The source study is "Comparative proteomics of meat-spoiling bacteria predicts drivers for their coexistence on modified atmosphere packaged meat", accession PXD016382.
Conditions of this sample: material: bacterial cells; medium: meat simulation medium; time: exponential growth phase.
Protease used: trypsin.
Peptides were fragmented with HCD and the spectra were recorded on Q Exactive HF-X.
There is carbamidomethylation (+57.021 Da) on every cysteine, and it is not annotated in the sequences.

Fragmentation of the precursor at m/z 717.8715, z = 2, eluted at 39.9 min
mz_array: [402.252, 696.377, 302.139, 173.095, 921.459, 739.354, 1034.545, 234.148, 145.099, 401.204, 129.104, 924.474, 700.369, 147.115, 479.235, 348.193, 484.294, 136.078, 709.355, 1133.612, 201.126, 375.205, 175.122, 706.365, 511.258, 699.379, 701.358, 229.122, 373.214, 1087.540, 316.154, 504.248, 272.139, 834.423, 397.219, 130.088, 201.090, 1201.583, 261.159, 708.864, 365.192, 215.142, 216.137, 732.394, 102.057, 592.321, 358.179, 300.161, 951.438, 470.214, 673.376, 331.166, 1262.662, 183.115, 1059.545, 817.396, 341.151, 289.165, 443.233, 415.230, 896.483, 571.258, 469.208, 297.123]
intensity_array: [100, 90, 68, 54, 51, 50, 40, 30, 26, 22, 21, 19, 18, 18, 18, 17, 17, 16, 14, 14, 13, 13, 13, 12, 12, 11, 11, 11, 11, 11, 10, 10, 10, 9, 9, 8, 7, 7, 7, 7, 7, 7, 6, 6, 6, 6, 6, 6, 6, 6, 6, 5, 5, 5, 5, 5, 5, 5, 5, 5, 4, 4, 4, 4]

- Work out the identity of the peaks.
  147.115 → y1
234.148 → y2
365.192 → y3
479.235 → y4
592.321 → y5
706.365 → y6
834.423 → y7
921.459 → y8
1034.545 → y9
1133.612 → y10
1262.662 → y11
173.095 → b2
302.139 → b3
129.104 → y1-H2O
130.088 → y1-NH3
216.137 → y2-H2O
817.396 → y7-NH3
145.099 → a2
183.115 → int(LS-H2O)
201.090 → int(AE)
201.126 → int(LS)
229.122 → int(EV)
300.161 → int(AEV)
443.233 → int(LSQN)
102.057 → Imm-E

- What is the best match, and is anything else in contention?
  TAEVLSQNINMSK (confidence 0.90)
Apparently also in the isolation window: RDVLPDPMYNSK, 2+, precursor 717.86. Ions: b2 272.139, y3 348.193, b4 484.294, y4 511.258, b6 696.377, y6 739.354, b8 924.474, y8 951.438, b9 1087.540, b10 1201.583